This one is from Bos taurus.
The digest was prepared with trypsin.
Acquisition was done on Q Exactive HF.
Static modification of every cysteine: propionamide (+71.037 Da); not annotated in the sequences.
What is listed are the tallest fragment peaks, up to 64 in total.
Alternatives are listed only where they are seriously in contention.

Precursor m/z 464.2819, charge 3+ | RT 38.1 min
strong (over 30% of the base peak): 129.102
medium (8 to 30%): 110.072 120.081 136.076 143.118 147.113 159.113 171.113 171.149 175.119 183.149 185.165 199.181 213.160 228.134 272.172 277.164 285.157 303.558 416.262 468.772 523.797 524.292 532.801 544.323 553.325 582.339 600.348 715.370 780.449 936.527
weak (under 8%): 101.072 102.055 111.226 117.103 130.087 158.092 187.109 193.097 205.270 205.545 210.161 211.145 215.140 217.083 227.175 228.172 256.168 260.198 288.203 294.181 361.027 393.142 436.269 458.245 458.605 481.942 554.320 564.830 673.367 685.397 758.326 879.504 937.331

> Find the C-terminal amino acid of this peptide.
It is arginine (R).

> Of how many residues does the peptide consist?
It has 12 residues.

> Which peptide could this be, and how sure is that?
KVVQGVNLHQIR
Certainty: very strong, 99%

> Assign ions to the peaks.
imm(H)	110.072
y8	936.527
y4	553.325
y9-NH3++	524.292
y10++	582.339
y1	175.119
y3	416.262
y6	780.449
y4++	277.164
y8++	468.772
y9++	532.801
internal VQG	285.157
b11-NH3++	600.348
precursor-NH3+++	458.605
imm(Q)	101.072
y2	288.203
b2	228.172
y7	879.504
b2-H2O	210.161
b2-NH3	211.145
y1-NH3	158.092

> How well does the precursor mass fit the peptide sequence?
The calculated m/z is 464.2808, so the error is +2.4 ppm.